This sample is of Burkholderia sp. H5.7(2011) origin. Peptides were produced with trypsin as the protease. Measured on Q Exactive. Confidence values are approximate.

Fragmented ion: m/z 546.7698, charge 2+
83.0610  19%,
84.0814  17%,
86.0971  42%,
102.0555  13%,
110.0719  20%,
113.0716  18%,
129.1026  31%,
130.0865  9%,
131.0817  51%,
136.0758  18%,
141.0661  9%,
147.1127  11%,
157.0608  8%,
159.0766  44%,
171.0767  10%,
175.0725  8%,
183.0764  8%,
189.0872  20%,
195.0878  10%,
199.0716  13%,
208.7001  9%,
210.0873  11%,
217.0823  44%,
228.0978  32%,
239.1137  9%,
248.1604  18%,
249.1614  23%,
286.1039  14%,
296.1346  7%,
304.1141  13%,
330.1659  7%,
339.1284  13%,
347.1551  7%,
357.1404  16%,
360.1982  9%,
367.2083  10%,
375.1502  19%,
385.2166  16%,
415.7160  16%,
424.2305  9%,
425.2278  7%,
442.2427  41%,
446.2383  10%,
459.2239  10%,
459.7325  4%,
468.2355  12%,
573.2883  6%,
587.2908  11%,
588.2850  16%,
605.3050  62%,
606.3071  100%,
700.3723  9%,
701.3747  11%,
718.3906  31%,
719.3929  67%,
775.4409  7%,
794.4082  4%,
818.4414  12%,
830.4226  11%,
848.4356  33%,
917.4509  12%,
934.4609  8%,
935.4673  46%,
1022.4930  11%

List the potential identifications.
ASSEIYGHTK (very high)

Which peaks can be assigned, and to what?
immonium K-NH3 (84.0814); immonium L/I (86.0971); immonium E (102.0555); immonium H (110.0719); y1-H2O (129.1026); y1-NH3 (130.0865); a2 (131.0817); immonium Y (136.0758); b2-H2O (141.0661); y1 (147.1127); int. SS-H2O (157.0608); b2 (159.0766); int. SS (175.0725); int. SE-CO (189.0872); int. GH (195.0878); int. SE-H2O (199.0716); int. SE (217.0823); b3-H2O (228.0978); int. HT (239.1137); y2 (248.1604); int. SSE-H2O (286.1039); int. GHT (296.1346); int. SSE (304.1141); int. SEI (330.1659); a4 (347.1551); b4-H2O (357.1404); y3-H2O (367.2083); b4 (375.1502); y3 (385.2166); y4-H2O (424.2305); y4 (442.2427); y8-NH3²⁺ (459.2239); y5-H2O (587.2908); y5-NH3 (588.2850); y5 (605.3050); y6-H2O (700.3723); y6 (718.3906); y8 (934.4609)

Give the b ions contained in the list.
b2 and b4.